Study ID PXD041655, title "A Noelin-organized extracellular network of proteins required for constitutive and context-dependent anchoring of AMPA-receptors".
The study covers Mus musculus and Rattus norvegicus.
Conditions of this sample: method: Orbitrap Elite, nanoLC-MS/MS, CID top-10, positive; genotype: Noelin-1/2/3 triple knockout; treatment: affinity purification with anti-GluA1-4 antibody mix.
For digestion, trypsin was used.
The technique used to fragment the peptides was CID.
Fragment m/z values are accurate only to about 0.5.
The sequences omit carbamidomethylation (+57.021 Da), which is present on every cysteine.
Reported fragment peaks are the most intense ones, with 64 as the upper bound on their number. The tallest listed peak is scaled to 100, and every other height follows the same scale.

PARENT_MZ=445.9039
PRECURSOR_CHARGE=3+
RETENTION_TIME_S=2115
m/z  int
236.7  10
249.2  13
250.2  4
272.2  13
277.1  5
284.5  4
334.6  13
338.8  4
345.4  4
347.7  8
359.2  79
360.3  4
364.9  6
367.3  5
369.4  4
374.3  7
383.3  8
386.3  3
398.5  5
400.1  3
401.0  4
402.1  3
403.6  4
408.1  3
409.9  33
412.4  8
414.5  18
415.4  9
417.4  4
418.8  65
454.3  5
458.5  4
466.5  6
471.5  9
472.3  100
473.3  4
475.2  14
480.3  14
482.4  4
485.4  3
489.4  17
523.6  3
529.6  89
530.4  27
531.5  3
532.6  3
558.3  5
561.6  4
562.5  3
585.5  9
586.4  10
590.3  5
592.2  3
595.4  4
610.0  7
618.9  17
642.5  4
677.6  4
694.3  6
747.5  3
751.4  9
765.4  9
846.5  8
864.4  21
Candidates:
1. VGTHSPN[+0.9840]GLLSPR - strong
Modifications: deamidation on N7
Formula: C57H94N18O19
Calculated monoisotopic mass: 1334.6943 Da
Precursor mass error: -3.3 ppm
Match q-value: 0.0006
From protein: Palmitoyl thioesterase CPT1C (Cpt1c, Q8BGD5)
Protein's organism: Mus musculus
Neutral mass: 1334.690 Da
Interpreted peaks: 272.2 (y2 +PR); 359.2 (y3 +S); 472.3 (y4 +L); 236.7 (y4^2); 585.5 (y5 +L); 642.5 (y6 +G); 471.5 (y9^2 +SPN[+0.9840]); 590.3 (y11^2 +TH); 618.9 (y12^2 +G); 482.4 (b5); 694.3 (b7 +PN[+0.9840]); 347.7 (b7^2); 751.4 (b8 +G); 864.4 (b9 +L); 489.4 (b10^2 +L); 418.8 (y8-H2O^2); 480.3 (b10-H2O^2); 360.3 (y3 isotope); 473.3 (y4 isotope)